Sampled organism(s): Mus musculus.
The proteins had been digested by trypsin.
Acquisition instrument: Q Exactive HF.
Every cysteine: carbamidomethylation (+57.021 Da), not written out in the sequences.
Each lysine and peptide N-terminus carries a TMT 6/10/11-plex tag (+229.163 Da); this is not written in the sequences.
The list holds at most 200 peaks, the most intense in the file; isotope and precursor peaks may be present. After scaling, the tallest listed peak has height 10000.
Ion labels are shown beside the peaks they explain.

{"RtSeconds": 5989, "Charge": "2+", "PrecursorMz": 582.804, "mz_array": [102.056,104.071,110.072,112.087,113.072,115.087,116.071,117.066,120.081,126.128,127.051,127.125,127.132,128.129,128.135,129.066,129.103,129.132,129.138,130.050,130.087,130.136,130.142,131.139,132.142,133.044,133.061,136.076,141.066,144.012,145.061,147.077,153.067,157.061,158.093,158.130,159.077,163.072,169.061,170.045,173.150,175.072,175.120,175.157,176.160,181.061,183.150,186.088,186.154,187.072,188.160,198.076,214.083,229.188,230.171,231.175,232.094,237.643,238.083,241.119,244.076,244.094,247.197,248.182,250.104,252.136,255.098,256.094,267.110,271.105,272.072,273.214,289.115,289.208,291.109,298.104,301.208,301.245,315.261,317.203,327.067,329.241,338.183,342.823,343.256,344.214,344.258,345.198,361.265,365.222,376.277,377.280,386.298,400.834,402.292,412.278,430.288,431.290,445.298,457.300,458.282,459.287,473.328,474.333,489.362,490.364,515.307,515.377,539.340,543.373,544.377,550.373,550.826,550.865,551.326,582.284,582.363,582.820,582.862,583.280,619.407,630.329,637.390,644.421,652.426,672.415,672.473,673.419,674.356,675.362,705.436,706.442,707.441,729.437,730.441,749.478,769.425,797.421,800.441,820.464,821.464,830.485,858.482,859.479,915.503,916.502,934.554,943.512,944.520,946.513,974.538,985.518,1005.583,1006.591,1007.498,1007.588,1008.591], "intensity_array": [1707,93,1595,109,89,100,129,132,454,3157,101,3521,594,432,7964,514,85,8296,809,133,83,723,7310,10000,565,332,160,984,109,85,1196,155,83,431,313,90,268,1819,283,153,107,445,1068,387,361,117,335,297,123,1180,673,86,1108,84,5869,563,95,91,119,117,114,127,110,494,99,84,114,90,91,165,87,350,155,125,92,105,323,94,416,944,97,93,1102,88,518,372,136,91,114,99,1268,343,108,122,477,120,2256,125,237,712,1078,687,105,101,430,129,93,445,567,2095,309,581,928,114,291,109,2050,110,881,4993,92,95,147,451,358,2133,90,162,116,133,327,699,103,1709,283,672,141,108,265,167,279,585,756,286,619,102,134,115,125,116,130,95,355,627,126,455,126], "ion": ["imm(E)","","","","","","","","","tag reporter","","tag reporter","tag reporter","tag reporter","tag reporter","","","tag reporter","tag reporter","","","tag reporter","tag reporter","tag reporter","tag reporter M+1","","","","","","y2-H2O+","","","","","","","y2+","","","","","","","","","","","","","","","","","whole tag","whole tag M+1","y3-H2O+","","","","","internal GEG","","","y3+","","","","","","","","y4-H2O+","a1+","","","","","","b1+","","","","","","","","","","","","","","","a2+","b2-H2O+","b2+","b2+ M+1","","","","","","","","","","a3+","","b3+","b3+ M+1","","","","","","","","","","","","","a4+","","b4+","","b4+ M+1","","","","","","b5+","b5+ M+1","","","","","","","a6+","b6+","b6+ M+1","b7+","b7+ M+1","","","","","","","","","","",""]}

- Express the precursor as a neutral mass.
  Neutral mass: 1163.593 Da; formula: (m/z − 1.00728) × 2.

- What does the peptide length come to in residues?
  Number of residues: 10.

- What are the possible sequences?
  SLLEGEGSSG, probability 99%

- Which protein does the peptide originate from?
  Keratin, type I cytoskeletal 10 (KRT10, P13645, Homo sapiens), residues 451 to 460.

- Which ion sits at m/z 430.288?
  At m/z 430.288: b2+, corresponding to the first 2 residues (SL), charge 1+.

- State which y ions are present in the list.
  y2 and y3.

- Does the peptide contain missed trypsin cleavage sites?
  No, none.